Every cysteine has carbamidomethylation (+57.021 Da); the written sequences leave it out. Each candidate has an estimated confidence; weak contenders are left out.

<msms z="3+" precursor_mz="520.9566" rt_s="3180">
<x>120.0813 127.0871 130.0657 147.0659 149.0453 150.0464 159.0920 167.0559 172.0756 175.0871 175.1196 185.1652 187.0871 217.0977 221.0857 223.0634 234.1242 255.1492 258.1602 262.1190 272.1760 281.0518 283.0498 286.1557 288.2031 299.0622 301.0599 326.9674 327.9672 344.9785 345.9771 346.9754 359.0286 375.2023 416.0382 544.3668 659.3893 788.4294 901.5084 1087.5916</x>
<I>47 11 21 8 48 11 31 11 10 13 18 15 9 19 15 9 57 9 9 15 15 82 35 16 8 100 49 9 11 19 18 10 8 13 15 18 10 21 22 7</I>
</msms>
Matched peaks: 175.1196 -> y1, 288.2031 -> y2, 659.3893 -> y5, 788.4294 -> y6, 901.5084 -> y7, 1087.5916 -> y8, 262.1190 -> b2, 375.2023 -> b3, 234.1242 -> a2, 120.0813 -> Imm-F, 159.0920 -> Imm-W
Best candidate: NFIVWLEDQKIR
Reliability: confident, 99%
Calculated mass: 1559.8460 Da
Precursor mass error: +1.3 ppm
Backbone bonds with an ion: 8 of 11
From protein: RNA transcription, translation and transport factor protein (RTRAF, Q9Y224)
Position in protein: 27-38
Order taken from the database: N1-F2, D8-K10

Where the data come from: Species sampled: Homo sapiens. Experimental condition: material: nucleus pulposus cells; extract: co-immunoprecipitate, SDS-PAGE in-gel digest. Proteins were proteolysed with trypsin. Mass spectrometer Q Exactive, fragmentation HCD.